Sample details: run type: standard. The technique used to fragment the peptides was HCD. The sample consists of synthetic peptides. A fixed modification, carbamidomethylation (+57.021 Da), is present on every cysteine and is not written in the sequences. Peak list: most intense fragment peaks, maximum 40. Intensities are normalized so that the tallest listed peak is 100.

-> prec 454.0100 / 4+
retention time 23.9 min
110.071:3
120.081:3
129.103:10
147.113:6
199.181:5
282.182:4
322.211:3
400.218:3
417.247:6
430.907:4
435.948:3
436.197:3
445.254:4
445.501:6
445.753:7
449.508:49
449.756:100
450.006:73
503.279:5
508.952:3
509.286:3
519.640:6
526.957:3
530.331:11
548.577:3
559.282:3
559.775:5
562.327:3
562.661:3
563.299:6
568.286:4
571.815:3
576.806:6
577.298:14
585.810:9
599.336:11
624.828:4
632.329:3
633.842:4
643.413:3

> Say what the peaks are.
y1 = 147.11, y4 = 417.25, y5 = 530.33, y6 = 643.41, y6(2+) = 322.21, y13(3+) = 519.64, y14(3+) = 562.33, b9(2+) = 585.81, b12(3+) = 508.95, y1-H2O = 129.10, y4-NH3 = 400.22, b4-NH3 = 509.29, b9-H2O(2+) = 576.81, b9-NH3(2+) = 577.30, b10-NH3(2+) = 633.84, p-H2O(4+) = 449.51, p-NH3(4+) = 449.76, Imm-H = 110.07, p-NH3(4+) iso1 = 450.01, y14(3+) iso1 = 562.66

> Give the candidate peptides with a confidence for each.
QQLRHLQEHILQAAK (confidence 99%)

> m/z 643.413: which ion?
The peak at m/z 643.413 is assigned to y6, which represents the last 6 residues (ILQAAK), charge 1+.

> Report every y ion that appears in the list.
y1, y4, y5, y6, y13 and y14.

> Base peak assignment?
The identity of the m/z 449.756 peak is p-NH3(4+): the whole peptide after loss of ammonia.